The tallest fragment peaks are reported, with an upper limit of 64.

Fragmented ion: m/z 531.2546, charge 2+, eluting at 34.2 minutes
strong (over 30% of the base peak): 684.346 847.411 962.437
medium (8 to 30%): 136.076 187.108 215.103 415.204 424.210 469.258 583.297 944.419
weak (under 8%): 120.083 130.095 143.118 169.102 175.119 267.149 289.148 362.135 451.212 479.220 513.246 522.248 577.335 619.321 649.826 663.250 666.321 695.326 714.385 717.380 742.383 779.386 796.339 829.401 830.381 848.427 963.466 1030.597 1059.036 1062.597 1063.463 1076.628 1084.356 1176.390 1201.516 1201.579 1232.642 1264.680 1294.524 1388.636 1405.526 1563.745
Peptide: VDYTNFFR (confidence 0.99)
Mods: none
Formula: C50H68N12O14
Error: -3.0 ppm
Explained intensity: 79%
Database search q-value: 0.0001
From protein: Selenoprotein O (CEY00_Acc15088, A0A2R6QTS2)
Location: 438-445
Organism: Actinidia chinensis
What each peak is: Imm-F = 120.083, Imm-Y = 136.076, y1 = 175.119, a2 = 187.108, b2 = 215.103, y6-H2O++ = 415.204, y6++ = 424.210, y3 = 469.258, b4 = 479.220, precursor-H2O++ = 522.248, y4 = 583.297, y5 = 684.346, y6-H2O = 829.401, y6-NH3 = 830.381, y6 = 847.411, y7-H2O = 944.419, y7 = 962.437

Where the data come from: The biological material was derived from Actinidia chinensis. EVs pelleted by ultracentrifugation (100000 g) from germination medium, lysed in RIPA, S-trap trypsin digestion, RP-HPLC (C18 microflow) on TripleTOF 6600+, data-dependent acquisition (Top 30). Sample details: material: extracellular vesicles from pollen; treatment: germinated pollen; medium: germination medium (10% sucrose, boric acid, calcium nitrate). The digesting enzyme was trypsin. Instrument | TripleTOF 6600.